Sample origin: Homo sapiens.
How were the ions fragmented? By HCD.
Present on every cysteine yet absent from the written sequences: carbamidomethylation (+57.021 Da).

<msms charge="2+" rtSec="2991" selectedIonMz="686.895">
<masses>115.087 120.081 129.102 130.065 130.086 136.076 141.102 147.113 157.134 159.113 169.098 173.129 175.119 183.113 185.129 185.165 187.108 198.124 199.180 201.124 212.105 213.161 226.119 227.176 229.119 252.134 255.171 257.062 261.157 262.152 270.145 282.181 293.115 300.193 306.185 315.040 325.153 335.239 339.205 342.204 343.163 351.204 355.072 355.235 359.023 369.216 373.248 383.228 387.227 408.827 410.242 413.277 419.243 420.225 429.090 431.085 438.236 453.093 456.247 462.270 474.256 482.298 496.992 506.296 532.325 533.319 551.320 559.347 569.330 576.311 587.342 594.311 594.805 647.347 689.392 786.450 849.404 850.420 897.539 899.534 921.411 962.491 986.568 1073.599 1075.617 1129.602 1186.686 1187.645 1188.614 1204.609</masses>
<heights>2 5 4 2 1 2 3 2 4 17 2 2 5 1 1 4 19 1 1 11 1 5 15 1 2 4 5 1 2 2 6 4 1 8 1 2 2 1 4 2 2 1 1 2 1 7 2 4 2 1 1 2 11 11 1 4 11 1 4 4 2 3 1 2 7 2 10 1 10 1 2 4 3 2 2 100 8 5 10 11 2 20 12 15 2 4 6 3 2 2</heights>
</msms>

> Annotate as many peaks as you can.
175.119 is y1, 262.152 is y2, 462.270 is y4, 576.311 is y5, 689.392 is y6, 786.450 is y7, 899.534 is y8, 986.568 is y9, 1073.599 is y10, 1186.686 is y11, 187.108 is b2, 300.193 is b3, 387.227 is b4, 474.256 is b5, 587.342 is b6, 169.098 is b2-H2O, 282.181 is b3-H2O, 369.216 is b4-H2O, 456.247 is b5-H2O, 569.330 is b6-H2O, 159.113 is a2, 559.347 is a6, 173.129 is internal-LS-CO, 183.113 is internal-LS-H2O, 185.165 is internal-VL-CO, 201.124 is internal-LS, 213.161 is internal-VL

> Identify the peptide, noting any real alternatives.
SVLSSLPLNSLSR
Reliability: confident, 99%

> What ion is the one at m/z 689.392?
The ion y6 gives the peak at m/z 689.392; it corresponds to the last 6 residues (LNSLSR), charge 1+.